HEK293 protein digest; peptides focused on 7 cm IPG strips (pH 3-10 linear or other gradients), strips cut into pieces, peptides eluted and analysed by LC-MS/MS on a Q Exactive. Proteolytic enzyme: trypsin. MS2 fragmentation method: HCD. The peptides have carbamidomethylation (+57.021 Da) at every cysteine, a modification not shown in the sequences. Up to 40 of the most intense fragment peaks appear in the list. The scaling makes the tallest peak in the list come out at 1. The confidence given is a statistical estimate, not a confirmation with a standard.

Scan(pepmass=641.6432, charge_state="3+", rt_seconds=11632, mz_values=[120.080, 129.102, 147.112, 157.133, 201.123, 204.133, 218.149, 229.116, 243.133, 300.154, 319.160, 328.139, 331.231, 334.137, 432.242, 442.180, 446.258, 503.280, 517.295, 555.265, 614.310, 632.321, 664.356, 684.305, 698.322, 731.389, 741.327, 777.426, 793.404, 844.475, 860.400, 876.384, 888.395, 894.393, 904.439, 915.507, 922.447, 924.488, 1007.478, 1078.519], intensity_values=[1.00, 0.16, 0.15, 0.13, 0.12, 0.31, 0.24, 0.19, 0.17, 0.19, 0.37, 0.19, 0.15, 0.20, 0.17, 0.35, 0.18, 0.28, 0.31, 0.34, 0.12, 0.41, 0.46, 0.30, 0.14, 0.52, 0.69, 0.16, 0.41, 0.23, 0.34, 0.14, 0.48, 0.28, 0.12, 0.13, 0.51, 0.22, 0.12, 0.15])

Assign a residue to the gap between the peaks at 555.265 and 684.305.
The gap equals 129.040 and corresponds to glutamate (E), which has a residue mass of 129.043.

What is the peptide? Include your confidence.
{"(carb)-FHNLEGFLEEFADIAK": "secure"}

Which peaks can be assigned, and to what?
{"immonium F": 120.080, "y1-H2O": 129.102, "y1": 147.112, "y2-NH3": 201.123, "y2": 218.149, "int(DI)": 229.116, "int(LE)": 243.133, "int(LEG)": 300.154, "b2": 328.139, "y3": 331.231, "int(EGF)": 334.137, "b3": 442.180, "y4": 446.258, "y5": 517.295, "b4": 555.265, "y6": 664.356, "b5": 684.305, "b6": 741.327, "y7": 793.404, "a7": 860.400, "b7": 888.395, "y8-H2O": 904.439, "y8": 922.447}

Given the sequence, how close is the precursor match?
The mass error is -6.9 ppm, as the calculated m/z is 641.6476.

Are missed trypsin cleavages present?
None present.

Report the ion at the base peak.
m/z 120.080 = immonium F; the immonium ion of phenylalanine.